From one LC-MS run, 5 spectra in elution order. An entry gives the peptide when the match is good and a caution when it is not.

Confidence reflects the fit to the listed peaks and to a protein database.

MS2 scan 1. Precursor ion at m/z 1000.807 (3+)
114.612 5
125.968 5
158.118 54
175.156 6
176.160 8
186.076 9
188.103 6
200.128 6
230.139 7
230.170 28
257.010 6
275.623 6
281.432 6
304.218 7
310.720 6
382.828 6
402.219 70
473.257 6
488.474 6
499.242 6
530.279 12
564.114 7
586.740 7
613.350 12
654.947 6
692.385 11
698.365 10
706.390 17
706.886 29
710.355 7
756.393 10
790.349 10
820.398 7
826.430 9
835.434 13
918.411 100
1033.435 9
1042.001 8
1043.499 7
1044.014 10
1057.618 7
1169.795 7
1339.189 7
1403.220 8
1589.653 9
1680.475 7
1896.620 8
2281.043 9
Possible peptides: no peptide assigned
Neutral mass: 2999.399 Da

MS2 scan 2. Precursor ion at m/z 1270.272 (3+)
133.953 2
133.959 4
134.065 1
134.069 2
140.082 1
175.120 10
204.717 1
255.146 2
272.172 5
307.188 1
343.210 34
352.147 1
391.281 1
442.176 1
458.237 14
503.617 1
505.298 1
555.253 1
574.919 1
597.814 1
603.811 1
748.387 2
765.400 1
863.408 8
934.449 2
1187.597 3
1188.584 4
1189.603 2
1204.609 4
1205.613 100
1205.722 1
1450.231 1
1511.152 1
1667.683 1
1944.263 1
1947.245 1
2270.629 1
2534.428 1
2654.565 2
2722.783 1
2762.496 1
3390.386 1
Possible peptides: unassigned
Neutral mass: 3807.794 Da

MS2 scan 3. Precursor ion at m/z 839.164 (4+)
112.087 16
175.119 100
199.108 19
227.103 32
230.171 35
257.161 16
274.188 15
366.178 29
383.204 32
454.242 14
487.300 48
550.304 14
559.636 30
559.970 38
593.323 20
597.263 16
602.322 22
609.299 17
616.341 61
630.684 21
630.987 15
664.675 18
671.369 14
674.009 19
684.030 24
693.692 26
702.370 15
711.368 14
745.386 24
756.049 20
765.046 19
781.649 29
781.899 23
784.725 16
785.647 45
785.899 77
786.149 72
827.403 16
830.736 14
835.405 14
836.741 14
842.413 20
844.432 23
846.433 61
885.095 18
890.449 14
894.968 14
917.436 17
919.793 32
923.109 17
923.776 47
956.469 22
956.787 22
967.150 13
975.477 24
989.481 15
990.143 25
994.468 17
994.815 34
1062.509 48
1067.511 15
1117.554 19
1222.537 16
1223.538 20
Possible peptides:
#1 [Acetyl]-GDPERPEAARPEK[TMT6plex]GEQLC[Carbamidomethyl]SETEENVVR (near certain, 99%)
Mods: acetylation on the N-terminus, a TMT 6/10/11-plex tag on K13 and carbamidomethylation on C18
Formula: C135[13C]4H226N41[15N]O52S
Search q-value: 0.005
Neutral mass: 3352.627 Da
Order not fixed by the main ion series: G1-D2, P3-R5, P6-E7, A8-E15, Q16-L17
Assignments: 112.087 = imm R-NH3 | 175.119 = y1 | 230.171 = cleaved tag | 257.161 = y2-NH3 | 274.188 = y2 | 383.204 = PER internal | 454.242 = RPEA internal | 487.300 = y4 | 597.263 = b5 | 609.299 = PERPE internal | 616.341 = y5 | 630.987 = b15^3 | 711.368 = b17^3 | 745.386 = y6 | 785.647 = y25^4 | 785.899 = y25^4 iso1 | 786.149 = y25^4 iso2 | 836.741 = b20^3 | 844.432 = y20^3 | 846.433 = y7 | 919.793 = y22^3 | 975.477 = y8 | 994.468 = b24^3 | 1062.509 = y9 | 1222.537 = y10 | 1223.538 = y10 iso1

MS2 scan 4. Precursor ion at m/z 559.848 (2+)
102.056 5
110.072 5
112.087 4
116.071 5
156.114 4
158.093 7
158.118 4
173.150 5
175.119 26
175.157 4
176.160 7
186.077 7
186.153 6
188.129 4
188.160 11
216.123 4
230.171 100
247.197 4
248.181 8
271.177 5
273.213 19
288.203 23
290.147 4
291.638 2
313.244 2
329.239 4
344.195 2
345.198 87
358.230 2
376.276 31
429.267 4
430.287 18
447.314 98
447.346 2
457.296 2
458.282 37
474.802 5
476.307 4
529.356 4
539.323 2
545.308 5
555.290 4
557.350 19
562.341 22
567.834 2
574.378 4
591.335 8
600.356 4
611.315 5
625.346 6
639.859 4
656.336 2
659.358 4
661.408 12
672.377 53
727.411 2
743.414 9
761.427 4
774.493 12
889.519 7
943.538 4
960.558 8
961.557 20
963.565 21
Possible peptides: not identified
Neutral mass: 1117.681 Da

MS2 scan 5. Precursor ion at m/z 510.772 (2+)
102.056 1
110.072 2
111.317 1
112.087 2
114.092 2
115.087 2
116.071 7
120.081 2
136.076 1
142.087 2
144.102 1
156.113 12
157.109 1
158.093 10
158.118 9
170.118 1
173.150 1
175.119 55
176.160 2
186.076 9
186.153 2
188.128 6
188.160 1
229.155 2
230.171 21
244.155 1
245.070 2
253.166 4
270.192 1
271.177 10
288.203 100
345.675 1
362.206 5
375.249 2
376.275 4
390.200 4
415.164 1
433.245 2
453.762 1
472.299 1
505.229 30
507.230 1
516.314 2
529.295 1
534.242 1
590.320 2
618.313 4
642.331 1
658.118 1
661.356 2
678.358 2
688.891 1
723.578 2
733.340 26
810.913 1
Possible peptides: no peptide assigned
Neutral mass: 1019.529 Da

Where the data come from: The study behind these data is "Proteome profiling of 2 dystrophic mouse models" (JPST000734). The analysed material came from Mus musculus. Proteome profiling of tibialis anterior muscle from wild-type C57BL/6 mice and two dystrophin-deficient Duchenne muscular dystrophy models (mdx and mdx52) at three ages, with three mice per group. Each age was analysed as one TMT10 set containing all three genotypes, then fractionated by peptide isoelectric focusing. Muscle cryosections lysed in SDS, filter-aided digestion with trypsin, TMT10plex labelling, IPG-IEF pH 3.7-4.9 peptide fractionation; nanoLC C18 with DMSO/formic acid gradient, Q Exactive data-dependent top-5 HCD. The proteins were cleaved with trypsin. The spectra come from Q Exactive, and fragmentation was by HCD.